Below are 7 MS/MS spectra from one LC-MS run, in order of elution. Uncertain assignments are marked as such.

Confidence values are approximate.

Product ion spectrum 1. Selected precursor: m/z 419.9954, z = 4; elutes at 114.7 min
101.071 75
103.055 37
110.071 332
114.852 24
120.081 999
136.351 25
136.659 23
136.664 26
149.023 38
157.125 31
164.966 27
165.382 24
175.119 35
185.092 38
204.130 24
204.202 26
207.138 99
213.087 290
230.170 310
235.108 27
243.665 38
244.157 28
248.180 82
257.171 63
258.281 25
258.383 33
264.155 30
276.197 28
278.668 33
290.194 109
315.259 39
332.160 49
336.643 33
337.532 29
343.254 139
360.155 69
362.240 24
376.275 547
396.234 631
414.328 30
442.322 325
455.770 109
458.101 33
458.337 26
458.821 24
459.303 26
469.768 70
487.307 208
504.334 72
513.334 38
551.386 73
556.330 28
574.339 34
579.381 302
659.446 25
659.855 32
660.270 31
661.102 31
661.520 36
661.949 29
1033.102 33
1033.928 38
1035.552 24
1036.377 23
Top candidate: [TMT6plex]-LVHPDFFSQK[TMT6plex] as its M+1 isotope, probability 99%
Intensity explained: 76%; Cleavages seen: 7 of 9; Order not shown by the fragments: P4-D5, F7-S8
Identified fragments:
101.071 75 imm Q
103.055 37 ?
110.071 332 imm H
114.852 24 ?
120.081 999 imm F
136.351 25 ?
136.659 23 ?
136.664 26 ?
149.023 38 ?
157.125 31 ?
164.966 27 ?
165.382 24 ?
175.119 35 ?
185.092 38 internal PD-28
204.130 24 ?
204.202 26 ?
207.138 99 ?
213.087 290 internal PD
230.170 310 cleaved tag
235.108 27 internal FS
243.665 38 ?
244.157 28 y2-17^2
248.180 82 ?
257.171 63 ?
258.281 25 ?
258.383 33 ?
264.155 30 ?
276.197 28 ?
278.668 33 ?
290.194 109 b3^2
315.259 39 a1
332.160 49 ?
336.643 33 ?
337.532 29 ?
343.254 139 b1
360.155 69 internal PDF
362.240 24 ?
376.275 547 y1
396.234 631 b5^2
414.328 30 a2
442.322 325 b2
455.770 109 ?
458.101 33 ?
458.337 26 ?
458.821 24 ?
459.303 26 ?
469.768 70 b6^2
487.307 208 y2-17
504.334 72 y2
513.334 38 ?
551.386 73 a3
556.330 28 ?
574.339 34 y3-17
579.381 302 b3
659.446 25 ?
659.855 32 ?
660.270 31 ?
661.102 31 ?
661.520 36 ?
661.949 29 ?
1033.102 33 ?
1033.928 38 ?
1035.552 24 ?
1036.377 23 ?

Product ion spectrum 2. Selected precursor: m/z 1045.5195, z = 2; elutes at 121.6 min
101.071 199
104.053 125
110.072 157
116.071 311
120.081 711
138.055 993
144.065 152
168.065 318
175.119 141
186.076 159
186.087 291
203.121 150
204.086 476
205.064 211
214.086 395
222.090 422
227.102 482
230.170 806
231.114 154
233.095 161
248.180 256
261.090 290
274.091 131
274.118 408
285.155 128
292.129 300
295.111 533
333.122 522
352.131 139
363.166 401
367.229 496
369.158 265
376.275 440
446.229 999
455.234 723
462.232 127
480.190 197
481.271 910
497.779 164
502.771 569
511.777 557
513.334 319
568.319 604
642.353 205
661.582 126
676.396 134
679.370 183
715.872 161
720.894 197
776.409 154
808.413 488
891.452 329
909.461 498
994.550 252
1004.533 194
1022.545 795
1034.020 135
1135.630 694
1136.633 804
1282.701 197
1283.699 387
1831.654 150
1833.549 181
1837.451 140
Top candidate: [TMT6plex]-HNPTETILFMGQVM[Oxidation]EP as its M+1 isotope, probability 65%; alternatively [TMT6plex]-HNPTETILFM[Oxidation]GQVMEP as its M+1 isotope, probability 35%
The doubt is over which residue is modified.
Identified fragments (top candidate):
101.071 199 imm Q
104.053 125 imm M
110.072 157 imm H
116.071 311 y1
120.081 711 imm F
138.055 993 ?
144.065 152 ?
168.065 318 ?
175.119 141 ?
186.076 159 ?
186.087 291 ?
203.121 150 ?
204.086 476 ?
205.064 211 ?
214.086 395 ?
222.090 422 ?
227.102 482 y2-18
230.170 806 cleaved tag
231.114 154 ?
233.095 161 ?
248.180 256 ?
261.090 290 ?
274.091 131 ?
274.118 408 ?
285.155 128 internal GQV
292.129 300 ?
295.111 533 ?
333.122 522 ?
352.131 139 ?
363.166 401 ?
367.229 496 b1
369.158 265 ?
376.275 440 ?
446.229 999 ?
455.234 723 ?
462.232 127 ?
480.190 197 ?
481.271 910 b2
497.779 164 ?
502.771 569 ?
511.777 557 ?
513.334 319 ?
568.319 604 b8^2
642.353 205 ?
661.582 126 ?
676.396 134 ?
679.370 183 b4
715.872 161 ?
720.894 197 ?
776.409 154 ?
808.413 488 b5
891.452 329 b6-18
909.461 498 b6
994.550 252 a7
1004.533 194 b7-18
1022.545 795 b7
1034.020 135 ?
1135.630 694 b8
1136.633 804 b8 13C
1282.701 197 b9
1283.699 387 b9 13C
1831.654 150 ?
1833.549 181 ?
1837.451 140 ?

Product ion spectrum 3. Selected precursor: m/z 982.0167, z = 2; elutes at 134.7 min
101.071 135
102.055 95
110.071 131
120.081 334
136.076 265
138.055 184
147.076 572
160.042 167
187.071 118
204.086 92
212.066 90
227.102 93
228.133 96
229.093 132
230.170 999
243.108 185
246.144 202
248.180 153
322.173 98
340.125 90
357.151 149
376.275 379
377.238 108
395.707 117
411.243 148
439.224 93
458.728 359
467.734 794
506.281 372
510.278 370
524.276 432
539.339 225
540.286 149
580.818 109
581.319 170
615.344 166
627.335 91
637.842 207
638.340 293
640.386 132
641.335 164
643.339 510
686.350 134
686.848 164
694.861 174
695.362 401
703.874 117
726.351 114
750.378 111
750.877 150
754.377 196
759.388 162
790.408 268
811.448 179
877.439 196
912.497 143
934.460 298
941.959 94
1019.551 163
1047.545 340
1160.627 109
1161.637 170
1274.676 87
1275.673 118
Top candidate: [TMT6plex]-FEHFSGLLNNQLSVQ as its M+1 isotope, probability 90%; alternatively [TMT6plex]-FEHFSGLLNN[Deamidated]QLSVQ, probability 5%
The extra dalton could be deamidation or an isotope peak.
Intensity explained: 58%; Cleavages seen: 12 of 14; Order not shown by the fragments: Q11-S13
Identified fragments (top candidate):
101.071 135 imm Q
102.055 95 imm E
110.071 131 imm H
120.081 334 imm F
136.076 265 ?
138.055 184 ?
147.076 572 y1
160.042 167 ?
187.071 118 ?
204.086 92 ?
212.066 90 ?
227.102 93 ?
228.133 96 y2-18
229.093 132 ?
230.170 999 cleaved tag
243.108 185 ?
246.144 202 y2
248.180 153 ?
322.173 98 ?
340.125 90 ?
357.151 149 internal NNQ
376.275 379 ?
377.238 108 b1
395.707 117 ?
411.243 148 ?
439.224 93 ?
458.728 359 ?
467.734 794 ?
506.281 372 b2
510.278 370 ?
524.276 432 b7^2
539.339 225 ?
540.286 149 ?
580.818 109 b8^2
581.319 170 b8^2 13C
615.344 166 a3
627.335 91 ?
637.842 207 b9^2
638.340 293 b9^2 13C
640.386 132 ?
641.335 164 ?
643.339 510 b3
686.350 134 b10-17^2
686.848 164 b10-17^2 13C
694.861 174 b10^2
695.362 401 b10^2 13C
703.874 117 ?
726.351 114 ?
750.378 111 b11-17^2
750.877 150 b11-17^2 13C
754.377 196 ?
759.388 162 ?
790.408 268 b4
811.448 179 ?
877.439 196 b5
912.497 143 ?
934.460 298 b6
941.959 94 ?
1019.551 163 a7
1047.545 340 b7
1160.627 109 b8
1161.637 170 b8 13C
1274.676 87 b9
1275.673 118 b9 13C

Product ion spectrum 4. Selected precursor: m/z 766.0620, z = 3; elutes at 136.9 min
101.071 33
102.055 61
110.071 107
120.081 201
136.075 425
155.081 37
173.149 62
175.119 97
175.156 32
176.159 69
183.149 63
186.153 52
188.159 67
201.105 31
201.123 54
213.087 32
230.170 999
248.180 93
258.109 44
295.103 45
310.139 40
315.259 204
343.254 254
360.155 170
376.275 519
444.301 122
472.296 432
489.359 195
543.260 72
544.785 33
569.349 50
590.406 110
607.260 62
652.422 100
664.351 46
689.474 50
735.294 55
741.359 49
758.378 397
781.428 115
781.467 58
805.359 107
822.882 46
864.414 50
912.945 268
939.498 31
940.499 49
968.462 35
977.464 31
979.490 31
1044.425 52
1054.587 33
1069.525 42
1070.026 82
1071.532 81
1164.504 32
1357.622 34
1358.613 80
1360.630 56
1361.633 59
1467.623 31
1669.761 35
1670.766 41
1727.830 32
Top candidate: [TMT6plex]-IEPPDTGLYYDEYLK[TMT6plex] with a sodium ion in place of a proton (+21.982 Da); the site is not settled, probability 90%
Identified fragments:
101.071 33 ?
102.055 61 imm E
110.071 107 ?
120.081 201 ?
136.075 425 imm Y
155.081 37 ?
173.149 62 ?
175.119 97 ?
175.156 32 ?
176.159 69 ?
183.149 63 ?
186.153 52 ?
188.159 67 ?
201.105 31 ?
201.123 54 ?
213.087 32 internal PD
230.170 999 cleaved tag
248.180 93 ?
258.109 44 ?
295.103 45 ?
310.139 40 internal PPD
315.259 204 a1
343.254 254 b1
360.155 170 ?
376.275 519 y1
444.301 122 a2
472.296 432 b2
489.359 195 y2
543.260 72 ?
544.785 33 ?
569.349 50 b3
590.406 110 ?
607.260 62 ?
652.422 100 y3
664.351 46 ?
689.474 50 ?
735.294 55 ?
741.359 49 ?
758.378 397 y10^2
781.428 115 b5
781.467 58 y4
805.359 107 ?
822.882 46 ?
864.414 50 y12^2
912.945 268 y13^2
939.498 31 b7
940.499 49 ?
968.462 35 y14-18^2
977.464 31 y14^2
979.490 31 ?
1044.425 52 ?
1054.587 33 ?
1069.525 42 ?
1070.026 82 ?
1071.532 81 ?
1164.504 32 ?
1357.622 34 ?
1358.613 80 ?
1360.630 56 ?
1361.633 59 ?
1467.623 31 ?
1669.761 35 ?
1670.766 41 ?
1727.830 32 y12

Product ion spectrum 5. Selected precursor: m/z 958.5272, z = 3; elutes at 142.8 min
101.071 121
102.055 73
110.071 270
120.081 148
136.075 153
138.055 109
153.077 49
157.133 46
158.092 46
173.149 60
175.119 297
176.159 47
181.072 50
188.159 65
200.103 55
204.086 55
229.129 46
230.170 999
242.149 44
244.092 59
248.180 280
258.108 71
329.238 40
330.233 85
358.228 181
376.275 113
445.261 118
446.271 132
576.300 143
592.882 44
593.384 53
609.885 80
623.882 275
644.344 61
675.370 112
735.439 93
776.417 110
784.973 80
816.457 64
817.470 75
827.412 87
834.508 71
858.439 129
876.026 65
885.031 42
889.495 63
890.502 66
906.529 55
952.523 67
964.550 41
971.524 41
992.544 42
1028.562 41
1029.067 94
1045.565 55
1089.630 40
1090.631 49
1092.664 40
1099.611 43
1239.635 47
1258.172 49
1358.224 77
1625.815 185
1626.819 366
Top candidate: [TMT6plex]-QSMVTLK[TMT6plex]PSTTFFELQESIAR as its M+2 isotope, probability 99%
Intensity explained: 56%; Cleavages seen: 12 of 20; Order not shown by the fragments: P8-T11, F13-E14, L15-E17, S18-A20
Identified fragments:
101.071 121 imm Q
102.055 73 imm E
110.071 270 ?
120.081 148 imm F
136.075 153 ?
138.055 109 ?
153.077 49 ?
157.133 46 ?
158.092 46 y1-17
173.149 60 ?
175.119 297 y1
176.159 47 ?
181.072 50 ?
188.159 65 ?
200.103 55 ?
204.086 55 ?
229.129 46 y2-17
230.170 999 cleaved tag
242.149 44 ?
244.092 59 ?
248.180 280 ?
258.108 71 ?
329.238 40 ?
330.233 85 a1
358.228 181 b1
376.275 113 ?
445.261 118 b2
446.271 132 y4
576.300 143 b3
592.882 44 ?
593.384 53 ?
609.885 80 ?
623.882 275 b7^2
644.344 61 ?
675.370 112 b4
735.439 93 ?
776.417 110 b5
784.973 80 ?
816.457 64 y7
817.470 75 ?
827.412 87 ?
834.508 71 ?
858.439 129 ?
876.026 65 ?
885.031 42 ?
889.495 63 b6
890.502 66 b12^2
906.529 55 ?
952.523 67 ?
964.550 41 ?
971.524 41 ?
992.544 42 ?
1028.562 41 b14^2
1029.067 94 b14^2 13C
1045.565 55 ?
1089.630 40 ?
1090.631 49 ?
1092.664 40 ?
1099.611 43 ?
1239.635 47 y10
1258.172 49 ?
1358.224 77 ?
1625.815 185 y14
1626.819 366 y14 13C

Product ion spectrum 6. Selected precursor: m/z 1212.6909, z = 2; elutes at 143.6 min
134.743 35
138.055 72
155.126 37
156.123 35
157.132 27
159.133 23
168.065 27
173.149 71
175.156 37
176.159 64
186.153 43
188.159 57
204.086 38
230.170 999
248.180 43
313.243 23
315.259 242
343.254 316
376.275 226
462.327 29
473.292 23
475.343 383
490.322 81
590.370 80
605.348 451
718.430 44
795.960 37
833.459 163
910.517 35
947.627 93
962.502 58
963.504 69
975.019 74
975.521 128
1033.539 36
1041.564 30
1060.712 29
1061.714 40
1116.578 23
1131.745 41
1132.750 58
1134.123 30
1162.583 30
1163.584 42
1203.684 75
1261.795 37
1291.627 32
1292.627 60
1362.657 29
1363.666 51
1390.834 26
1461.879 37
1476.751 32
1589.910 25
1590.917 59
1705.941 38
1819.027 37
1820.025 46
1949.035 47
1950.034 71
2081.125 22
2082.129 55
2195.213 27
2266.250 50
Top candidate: [TMT6plex]-IFDIDEAEEAIK[TMT6plex]DVK[TMT6plex] as its M+2 isotope, probability 99%
Intensity explained: 70%; Cleavages seen: 14 of 14; Order not shown by the fragments: none
Identified fragments:
134.743 35 ?
138.055 72 ?
155.126 37 ?
156.123 35 ?
157.132 27 ?
159.133 23 ?
168.065 27 ?
173.149 71 ?
175.156 37 ?
176.159 64 ?
186.153 43 ?
188.159 57 ?
204.086 38 ?
230.170 999 cleaved tag
248.180 43 ?
313.243 23 ?
315.259 242 a1
343.254 316 b1
376.275 226 y1
462.327 29 a2
473.292 23 internal K[TMT6plex]D
475.343 383 y2
490.322 81 b2
590.370 80 y3
605.348 451 b3
718.430 44 b4
795.960 37 ?
833.459 163 b5
910.517 35 ?
947.627 93 y4
962.502 58 b6
963.504 69 b6 13C
975.019 74 ?
975.521 128 ?
1033.539 36 b7
1041.564 30 ?
1060.712 29 y5
1061.714 40 y5 13C
1116.578 23 ?
1131.745 41 y6
1132.750 58 y6 13C
1134.123 30 ?
1162.583 30 b8
1163.584 42 b8 13C
1203.684 75 ?
1261.795 37 ?
1291.627 32 b9
1292.627 60 b9 13C
1362.657 29 b10
1363.666 51 b10 13C
1390.834 26 ?
1461.879 37 ?
1476.751 32 ?
1589.910 25 y10
1590.917 59 y10 13C
1705.941 38 ?
1819.027 37 ?
1820.025 46 ?
1949.035 47 ?
1950.034 71 ?
2081.125 22 ?
2082.129 55 ?
2195.213 27 ?
2266.250 50 ?

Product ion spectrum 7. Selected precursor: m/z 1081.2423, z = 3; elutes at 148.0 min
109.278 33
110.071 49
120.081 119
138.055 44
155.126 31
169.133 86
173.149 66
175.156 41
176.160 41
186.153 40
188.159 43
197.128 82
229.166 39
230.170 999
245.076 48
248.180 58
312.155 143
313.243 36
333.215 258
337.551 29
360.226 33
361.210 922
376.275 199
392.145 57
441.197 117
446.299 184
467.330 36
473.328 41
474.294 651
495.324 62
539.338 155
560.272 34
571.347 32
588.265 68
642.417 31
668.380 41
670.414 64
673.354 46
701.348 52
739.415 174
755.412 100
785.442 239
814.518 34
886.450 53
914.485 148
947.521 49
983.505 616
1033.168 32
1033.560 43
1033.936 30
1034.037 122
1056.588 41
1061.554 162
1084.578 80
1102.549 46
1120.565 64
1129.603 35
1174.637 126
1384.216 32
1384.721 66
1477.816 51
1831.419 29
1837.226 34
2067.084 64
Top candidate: [TMT6plex]-MLPVDEFLPVMFDK[TMT6plex]HPMSEYK[TMT6plex] as its M+1 isotope, probability 99%
Intensity explained: 88%; Cleavages seen: 16 of 20; Order not shown by the fragments: P9-D13
Identified fragments:
109.278 33 ?
110.071 49 imm H
120.081 119 imm F
138.055 44 ?
155.126 31 ?
169.133 86 internal PV-28
173.149 66 ?
175.156 41 ?
176.160 41 ?
186.153 40 ?
188.159 43 ?
197.128 82 internal PV
229.166 39 ?
230.170 999 cleaved tag
245.076 48 internal DE
248.180 58 ?
312.155 143 internal PVD
313.243 36 ?
333.215 258 a1
337.551 29 ?
360.226 33 ?
361.210 922 b1
376.275 199 y1
392.145 57 internal DEF
441.197 117 internal PVDE
446.299 184 a2
467.330 36 internal K[TMT6plex]H-28
473.328 41 ?
474.294 651 b2
495.324 62 internal K[TMT6plex]H
539.338 155 y2
560.272 34 ?
571.347 32 b3
588.265 68 internal PVDEF
642.417 31 a4
668.380 41 y3
670.414 64 b4
673.354 46 ?
701.348 52 internal PVDEFL
739.415 174 y8^2
755.412 100 y4
785.442 239 b5
814.518 34 ?
886.450 53 y5
914.485 148 b6
947.521 49 internal PVMFDK[TMT6plex]
983.505 616 y6
1033.168 32 ?
1033.560 43 a7
1033.936 30 ?
1034.037 122 y13^2
1056.588 41 ?
1061.554 162 b7
1084.578 80 ?
1102.549 46 y7-18
1120.565 64 y7
1129.603 35 b15^2
1174.637 126 b8
1384.216 32 y19^2
1384.721 66 y19^2 13C
1477.816 51 y8
1831.419 29 ?
1837.226 34 ?
2067.084 64 y13

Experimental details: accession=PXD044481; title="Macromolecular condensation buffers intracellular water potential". The specimen is from Mus musculus. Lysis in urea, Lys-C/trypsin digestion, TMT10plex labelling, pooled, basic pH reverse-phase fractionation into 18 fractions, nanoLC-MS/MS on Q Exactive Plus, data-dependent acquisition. Enzymatic digestion was performed using trypsin. Fragmented using HCD.